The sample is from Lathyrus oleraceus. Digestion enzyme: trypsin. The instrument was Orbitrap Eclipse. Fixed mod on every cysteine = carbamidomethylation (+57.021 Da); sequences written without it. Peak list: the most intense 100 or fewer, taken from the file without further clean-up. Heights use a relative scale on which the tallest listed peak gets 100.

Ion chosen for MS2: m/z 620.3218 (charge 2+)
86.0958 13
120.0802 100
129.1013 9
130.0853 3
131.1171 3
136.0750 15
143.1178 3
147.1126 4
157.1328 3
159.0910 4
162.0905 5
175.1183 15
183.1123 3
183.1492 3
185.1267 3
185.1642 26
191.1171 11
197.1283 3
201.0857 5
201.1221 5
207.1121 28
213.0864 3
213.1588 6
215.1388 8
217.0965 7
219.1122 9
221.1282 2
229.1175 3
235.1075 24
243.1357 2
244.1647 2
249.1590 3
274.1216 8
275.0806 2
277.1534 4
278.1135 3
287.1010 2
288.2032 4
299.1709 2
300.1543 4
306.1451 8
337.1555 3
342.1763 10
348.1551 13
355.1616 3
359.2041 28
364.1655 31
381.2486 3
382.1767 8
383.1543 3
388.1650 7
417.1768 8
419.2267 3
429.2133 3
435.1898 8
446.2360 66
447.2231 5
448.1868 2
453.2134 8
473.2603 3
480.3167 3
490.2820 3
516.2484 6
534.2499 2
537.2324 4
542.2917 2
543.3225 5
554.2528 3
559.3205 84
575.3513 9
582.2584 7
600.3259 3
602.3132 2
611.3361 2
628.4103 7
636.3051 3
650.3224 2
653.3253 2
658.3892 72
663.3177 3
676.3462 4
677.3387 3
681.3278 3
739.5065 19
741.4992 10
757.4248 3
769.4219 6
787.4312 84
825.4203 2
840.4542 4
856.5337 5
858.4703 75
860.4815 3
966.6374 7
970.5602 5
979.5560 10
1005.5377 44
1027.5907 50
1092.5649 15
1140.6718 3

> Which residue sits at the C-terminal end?
That is arginine (R).

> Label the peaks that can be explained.
86.0958 [imm. L/I], 120.0802 [imm. F], 175.1183 [y1], 183.1123 [internal LS-H2O], 185.1642 [internal VL-CO], 191.1171 [internal FA-CO], 201.0857 [internal AE], 201.1221 [internal LS], 207.1121 [a2], 213.1588 [internal VL], 217.0965 [b2-H2O], 219.1122 [internal FA], 229.1175 [internal EV], 235.1075 [b2], 300.1543 [internal AEV], 306.1451 [internal SFA], 342.1763 [y3-NH3], 348.1551 [internal FAE], 359.2041 [y3], 364.1655 [b3-H2O], 382.1767 [b3], 429.2133 [y4-NH3], 435.1898 [internal SFAE], 446.2360 [y4], 447.2231 [internal FAEV], 453.2134 [b4], 542.2917 [y5-NH3], 559.3205 [y5], 582.2584 [b5], 653.3253 [a6], 658.3892 [y6], 663.3177 [b6-H2O], 681.3278 [b6], 769.4219 [y7-H2O], 787.4312 [y7], 840.4542 [y8-H2O], 858.4703 [y8], 1005.5377 [y9], 1092.5649 [y10]

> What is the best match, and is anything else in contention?
* FSFAEVLSPSR: near certain

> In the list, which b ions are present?
b2, b3, b4, b5 and b6.